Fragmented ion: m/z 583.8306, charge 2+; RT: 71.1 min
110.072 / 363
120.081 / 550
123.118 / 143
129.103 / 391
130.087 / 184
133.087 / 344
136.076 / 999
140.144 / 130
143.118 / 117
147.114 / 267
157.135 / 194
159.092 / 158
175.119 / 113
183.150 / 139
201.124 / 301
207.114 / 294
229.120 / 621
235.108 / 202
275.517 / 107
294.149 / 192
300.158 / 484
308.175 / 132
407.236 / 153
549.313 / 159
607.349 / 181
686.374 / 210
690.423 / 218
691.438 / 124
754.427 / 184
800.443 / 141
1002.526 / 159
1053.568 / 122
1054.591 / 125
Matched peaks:
120.08	immonium F
129.10	y1-H2O
130.09	y1-NH3
147.11	y1
201.12	a2
207.11	int(FS-CO)
229.12	b2
235.11	int(FS)
294.15	y2
300.16	b3
407.24	y3
607.35	y5
690.42	y6-CH4SO
754.43	y6
1002.53	b9-H2O
1053.57	y9
Peptide call: LDALFSIIM[+15.9949]K
Estimated confidence: confident, 99%
Share of listed intensity explained: 55%; From protein: Kynurenine 3-monooxygenase (BNA4, P38169); Position in protein: 392-401; Taxon: Saccharomyces cerevisiae; Measured neutral mass: 1165.647 Da; Residues whose order the peaks leave open: S6-I7

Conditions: This sample is of Saccharomyces cerevisiae origin. Sample conditions: material: mitochondria; genotype: wild type; method: Orbitrap Exploris 480, DDA positive mode. For digestion, trypsin was used. The technique used to fragment the peptides was HCD.